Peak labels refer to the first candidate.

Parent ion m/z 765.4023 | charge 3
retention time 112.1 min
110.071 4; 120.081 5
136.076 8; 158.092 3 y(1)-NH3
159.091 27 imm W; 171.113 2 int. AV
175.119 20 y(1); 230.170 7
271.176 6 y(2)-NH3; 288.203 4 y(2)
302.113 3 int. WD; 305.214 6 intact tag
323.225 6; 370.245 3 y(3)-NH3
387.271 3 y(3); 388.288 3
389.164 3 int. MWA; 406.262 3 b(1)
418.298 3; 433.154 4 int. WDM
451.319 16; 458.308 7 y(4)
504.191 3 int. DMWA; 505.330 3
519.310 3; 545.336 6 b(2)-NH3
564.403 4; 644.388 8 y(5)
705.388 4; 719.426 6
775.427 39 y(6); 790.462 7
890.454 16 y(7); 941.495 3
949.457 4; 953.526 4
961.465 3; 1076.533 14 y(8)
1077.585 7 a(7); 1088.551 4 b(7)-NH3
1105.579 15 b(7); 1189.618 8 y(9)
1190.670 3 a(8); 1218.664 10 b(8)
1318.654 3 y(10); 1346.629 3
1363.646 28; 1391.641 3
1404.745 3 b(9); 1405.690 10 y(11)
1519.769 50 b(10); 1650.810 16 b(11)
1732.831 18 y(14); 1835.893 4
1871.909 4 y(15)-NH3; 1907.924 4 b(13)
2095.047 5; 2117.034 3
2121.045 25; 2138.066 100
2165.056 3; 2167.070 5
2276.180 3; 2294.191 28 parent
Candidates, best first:
1) (+304.21)-TRPTESELWDMWAVIR | 99%
PTMs: a TMTpro tag on the N-terminus
Formula: C97[13C]7H161N25[15N]2O29S
Intensity explained: 57%
Source protein: Mesoderm-specific transcript protein (Mest, Q07646)
Protein positions: 225-240
Taxon: Mus musculus
Observed mass: 2293.185 Da

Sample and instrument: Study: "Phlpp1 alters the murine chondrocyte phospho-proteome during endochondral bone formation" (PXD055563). The sample analysed here came from Mus musculus. Digestion enzyme: trypsin. Which instrument? Orbitrap Fusion Lumos.